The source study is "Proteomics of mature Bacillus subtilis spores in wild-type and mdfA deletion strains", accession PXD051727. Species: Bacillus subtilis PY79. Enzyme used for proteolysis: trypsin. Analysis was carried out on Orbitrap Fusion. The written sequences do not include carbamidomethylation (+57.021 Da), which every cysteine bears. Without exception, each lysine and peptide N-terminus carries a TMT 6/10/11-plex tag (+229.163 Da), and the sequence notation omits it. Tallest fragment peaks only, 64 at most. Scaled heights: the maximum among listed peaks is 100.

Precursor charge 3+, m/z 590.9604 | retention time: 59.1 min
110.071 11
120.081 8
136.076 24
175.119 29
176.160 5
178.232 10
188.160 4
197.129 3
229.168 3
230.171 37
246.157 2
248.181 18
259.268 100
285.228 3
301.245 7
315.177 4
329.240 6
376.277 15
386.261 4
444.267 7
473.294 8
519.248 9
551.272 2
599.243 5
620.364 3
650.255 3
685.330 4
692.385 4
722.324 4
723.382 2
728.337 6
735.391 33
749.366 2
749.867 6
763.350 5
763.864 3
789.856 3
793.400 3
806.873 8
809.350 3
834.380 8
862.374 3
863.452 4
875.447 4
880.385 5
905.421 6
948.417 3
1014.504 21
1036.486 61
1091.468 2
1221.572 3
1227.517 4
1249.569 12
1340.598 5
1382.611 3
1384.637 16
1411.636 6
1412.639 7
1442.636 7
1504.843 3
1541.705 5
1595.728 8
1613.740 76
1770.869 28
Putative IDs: none found
Neutral mass: 1769.859 Da